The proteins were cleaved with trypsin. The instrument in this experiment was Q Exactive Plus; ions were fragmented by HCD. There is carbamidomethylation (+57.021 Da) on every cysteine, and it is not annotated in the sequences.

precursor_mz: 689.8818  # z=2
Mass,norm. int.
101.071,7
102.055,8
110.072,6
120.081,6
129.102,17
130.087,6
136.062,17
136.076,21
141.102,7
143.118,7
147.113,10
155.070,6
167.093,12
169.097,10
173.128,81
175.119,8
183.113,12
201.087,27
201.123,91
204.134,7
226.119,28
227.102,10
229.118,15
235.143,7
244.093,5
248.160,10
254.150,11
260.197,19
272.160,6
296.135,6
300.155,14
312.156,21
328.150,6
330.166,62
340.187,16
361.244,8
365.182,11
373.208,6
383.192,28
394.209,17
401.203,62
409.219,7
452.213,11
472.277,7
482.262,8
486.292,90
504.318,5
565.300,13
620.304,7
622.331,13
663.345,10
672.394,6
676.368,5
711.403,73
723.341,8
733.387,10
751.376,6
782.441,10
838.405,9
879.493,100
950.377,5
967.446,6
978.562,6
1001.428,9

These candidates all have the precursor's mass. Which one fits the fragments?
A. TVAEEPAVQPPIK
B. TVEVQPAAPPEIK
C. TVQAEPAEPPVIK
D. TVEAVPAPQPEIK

(D)
Matches among the b and y ions: 6 for A, 5 for B, 3 for C and 10 for D.

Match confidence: firm, 99%
Marked peaks:
101.071: imm Q
102.055: imm E
129.102: y1-H2O
130.087: y1-NH3
141.102: PA-CO internal
147.113: y1
169.097: PA internal
173.128: a2
183.113: b2-H2O
201.087: EA internal
201.123: b2
226.119: PQ internal
227.102: PE internal
229.118: VE internal
260.197: y2
300.155: VEA internal
312.156: b3-H2O
330.166: b3
340.187: PEI internal
373.208: a4
383.192: b4-H2O
394.209: PAPQ internal
401.203: b4
452.213: PQPE internal
482.262: b5-H2O
486.292: y4
565.300: PQPEI internal
620.304: PAPQPE internal
711.403: y6
782.441: y7
879.493: y8
978.562: y9